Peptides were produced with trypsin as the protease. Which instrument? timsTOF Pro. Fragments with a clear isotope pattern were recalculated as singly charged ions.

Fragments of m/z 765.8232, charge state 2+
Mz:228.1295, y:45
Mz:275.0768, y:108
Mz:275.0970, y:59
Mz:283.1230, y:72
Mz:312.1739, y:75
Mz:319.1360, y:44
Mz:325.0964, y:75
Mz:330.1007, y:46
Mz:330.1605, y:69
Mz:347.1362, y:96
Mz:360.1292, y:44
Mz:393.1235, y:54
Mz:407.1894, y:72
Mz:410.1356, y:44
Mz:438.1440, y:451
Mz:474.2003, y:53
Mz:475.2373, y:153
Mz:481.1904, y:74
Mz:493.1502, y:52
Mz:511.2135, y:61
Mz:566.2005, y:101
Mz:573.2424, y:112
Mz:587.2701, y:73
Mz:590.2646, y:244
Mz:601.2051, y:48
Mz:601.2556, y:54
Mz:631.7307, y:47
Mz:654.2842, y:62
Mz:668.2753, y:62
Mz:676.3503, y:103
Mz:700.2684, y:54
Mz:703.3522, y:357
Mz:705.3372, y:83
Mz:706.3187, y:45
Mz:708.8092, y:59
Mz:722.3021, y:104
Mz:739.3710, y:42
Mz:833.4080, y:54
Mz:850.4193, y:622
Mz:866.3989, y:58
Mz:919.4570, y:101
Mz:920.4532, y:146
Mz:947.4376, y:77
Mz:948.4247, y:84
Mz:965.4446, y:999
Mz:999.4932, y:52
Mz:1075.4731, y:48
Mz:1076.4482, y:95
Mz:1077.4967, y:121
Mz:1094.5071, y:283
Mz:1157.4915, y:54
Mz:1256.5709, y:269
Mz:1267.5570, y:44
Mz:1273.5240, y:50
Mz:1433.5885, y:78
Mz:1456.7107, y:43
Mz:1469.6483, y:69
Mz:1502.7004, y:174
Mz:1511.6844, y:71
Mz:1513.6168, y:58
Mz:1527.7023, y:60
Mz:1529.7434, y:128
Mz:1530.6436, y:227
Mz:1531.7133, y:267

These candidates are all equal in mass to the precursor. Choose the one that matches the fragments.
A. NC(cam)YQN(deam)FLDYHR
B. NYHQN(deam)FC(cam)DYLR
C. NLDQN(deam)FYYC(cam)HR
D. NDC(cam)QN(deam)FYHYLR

The answer is A.

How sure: near certain, 99%
Explained peaks:
312.1739	y2 +HR
475.2373	y3 +Y
590.2646	y4 +D
703.3522	y5 +L
850.4193	y6 +F
965.4446	y7 +N(deam)
1256.5709	y9 +YQ
708.8092	y10 2+ +C(cam)
275.0768	b2 +NC(cam)
438.1440	b3 +Y
566.2005	b4 +Q
573.2424	y4-NH3
833.4080	y6-NH3
947.4376	y7-H2O
948.4247	y7-NH3
1530.6436	parent